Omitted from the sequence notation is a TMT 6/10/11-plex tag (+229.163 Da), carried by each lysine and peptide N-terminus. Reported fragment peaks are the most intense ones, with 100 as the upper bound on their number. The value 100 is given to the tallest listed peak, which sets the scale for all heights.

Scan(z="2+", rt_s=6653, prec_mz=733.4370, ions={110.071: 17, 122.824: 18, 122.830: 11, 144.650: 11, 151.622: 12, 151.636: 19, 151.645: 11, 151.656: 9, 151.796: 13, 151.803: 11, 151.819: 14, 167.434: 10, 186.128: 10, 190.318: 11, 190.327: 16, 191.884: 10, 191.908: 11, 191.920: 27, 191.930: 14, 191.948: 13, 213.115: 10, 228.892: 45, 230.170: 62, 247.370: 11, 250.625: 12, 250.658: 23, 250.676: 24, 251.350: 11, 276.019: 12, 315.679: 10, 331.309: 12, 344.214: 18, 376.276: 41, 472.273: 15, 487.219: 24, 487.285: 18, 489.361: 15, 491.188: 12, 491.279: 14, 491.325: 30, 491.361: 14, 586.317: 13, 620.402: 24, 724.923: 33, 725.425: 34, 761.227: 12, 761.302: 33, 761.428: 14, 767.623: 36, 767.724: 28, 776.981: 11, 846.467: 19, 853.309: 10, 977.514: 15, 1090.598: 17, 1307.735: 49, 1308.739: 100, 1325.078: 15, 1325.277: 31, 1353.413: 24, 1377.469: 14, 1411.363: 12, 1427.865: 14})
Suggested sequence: NQNFLMIK, 0.99
Theoretical neutral mass: 1464.8529 Da | Mass error: +4.5 ppm | Intensity explained: 24% | Bond coverage: 6 of 7 | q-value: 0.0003 | Neutral mass: 1464.859 Da | Order not fixed by the main ion series: F4-L5
Peak identities:
- tag ion, 230.170
- y1, 376.276
- parent-NH3++ isotope, 725.425
- parent-NH3++, 724.923
- y3, 620.402
- b5, 846.467
- b1, 344.214
- b7, 1090.598
- b6, 977.514
- b2, 472.273
- y2, 489.361
- b3, 586.317

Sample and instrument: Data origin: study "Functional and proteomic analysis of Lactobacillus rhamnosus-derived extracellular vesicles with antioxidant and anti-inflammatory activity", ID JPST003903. The sample material stems from Lacticaseibacillus rhamnosus. Sample details: strain: BS-Pro-8 (KCTC 15876BP); material: bacterial vesicles (extracellular vesicles and cell-derived vesicles, pooled); method: TMT 6-plex, nano-LC C18, Orbitrap Exploris 480; tmt channels: extracellular vesicles and cell-derived vesicles. Cleaved with trypsin. Note that fragmentation was by HCD.